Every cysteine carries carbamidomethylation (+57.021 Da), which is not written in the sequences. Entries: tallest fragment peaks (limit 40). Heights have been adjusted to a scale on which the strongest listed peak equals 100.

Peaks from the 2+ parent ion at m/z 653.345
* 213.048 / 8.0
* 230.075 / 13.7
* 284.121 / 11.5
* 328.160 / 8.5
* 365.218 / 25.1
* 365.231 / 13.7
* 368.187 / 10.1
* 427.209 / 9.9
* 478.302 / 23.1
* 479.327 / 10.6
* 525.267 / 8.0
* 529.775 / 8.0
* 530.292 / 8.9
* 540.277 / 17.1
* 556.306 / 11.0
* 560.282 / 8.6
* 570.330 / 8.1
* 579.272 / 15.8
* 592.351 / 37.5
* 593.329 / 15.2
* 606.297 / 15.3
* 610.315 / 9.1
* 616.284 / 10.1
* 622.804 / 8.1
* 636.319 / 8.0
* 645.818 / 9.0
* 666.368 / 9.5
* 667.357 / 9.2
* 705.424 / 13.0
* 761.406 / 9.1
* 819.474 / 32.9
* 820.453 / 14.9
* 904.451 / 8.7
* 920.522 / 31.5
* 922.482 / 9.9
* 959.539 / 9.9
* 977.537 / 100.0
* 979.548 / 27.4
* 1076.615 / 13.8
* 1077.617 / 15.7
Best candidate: DNVGTNLNLAFK
Probability correct: 99%
Modifications: none
Elemental formula: C57H92N16O19
Calculated monoisotopic mass: 1304.6725 Da
Share of listed intensity explained: 52%
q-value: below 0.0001
Explained peaks:
213.048,b2-17
230.075,b2
365.218,y3
478.302,y4
530.292,y10-17^2
592.351,y5
705.424,y6
819.474,y7
920.522,y8
959.539,y9-18
977.537,y9
1076.615,y10
1077.617,y10 M+1

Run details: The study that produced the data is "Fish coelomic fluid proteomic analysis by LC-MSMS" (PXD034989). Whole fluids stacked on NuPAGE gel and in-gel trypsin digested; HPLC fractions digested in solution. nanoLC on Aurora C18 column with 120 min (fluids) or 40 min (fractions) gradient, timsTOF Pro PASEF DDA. The protein sample was treated with trypsin for digestion. Data acquired on timsTOF Pro.